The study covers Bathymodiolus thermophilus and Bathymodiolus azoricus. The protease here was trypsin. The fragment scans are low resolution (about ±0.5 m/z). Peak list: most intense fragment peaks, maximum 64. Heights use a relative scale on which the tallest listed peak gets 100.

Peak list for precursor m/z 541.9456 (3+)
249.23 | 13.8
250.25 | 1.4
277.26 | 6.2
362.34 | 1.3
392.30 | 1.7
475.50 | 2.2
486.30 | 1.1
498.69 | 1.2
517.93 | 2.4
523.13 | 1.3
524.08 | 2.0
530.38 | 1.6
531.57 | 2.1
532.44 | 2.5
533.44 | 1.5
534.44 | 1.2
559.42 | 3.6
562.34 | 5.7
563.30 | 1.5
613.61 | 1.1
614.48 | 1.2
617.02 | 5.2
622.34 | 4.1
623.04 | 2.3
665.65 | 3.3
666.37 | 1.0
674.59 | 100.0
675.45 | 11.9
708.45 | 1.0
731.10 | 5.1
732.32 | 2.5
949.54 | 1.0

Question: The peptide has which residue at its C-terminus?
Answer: The residue is lysine (K).

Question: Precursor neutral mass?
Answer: Subtract 1.00728 from the m/z and multiply the result by 3: 1622.815 Da.

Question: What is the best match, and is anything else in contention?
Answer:
#1 YIDDGKAEGISISQK (99%)

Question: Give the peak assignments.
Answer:
- a(2), 249.23
- b(2), 277.26
- y(11)^2+, 559.42
- y(5), 562.34
- y(5) isotope, 563.30
- y(12)^2+, 617.02
- b(12)-H2O^2+, 623.04
- y(13)-H2O^2+, 665.65
- y(13)^2+, 674.59
- b(9), 949.54

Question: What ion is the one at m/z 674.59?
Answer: It is y(13)^2+ at m/z 674.59: the last 13 residues (DDGKAEGISISQK), charge 2+.

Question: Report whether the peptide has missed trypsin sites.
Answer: Yes: after K6 (1 in all).

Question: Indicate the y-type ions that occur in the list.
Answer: y5, y11, y12 and y13.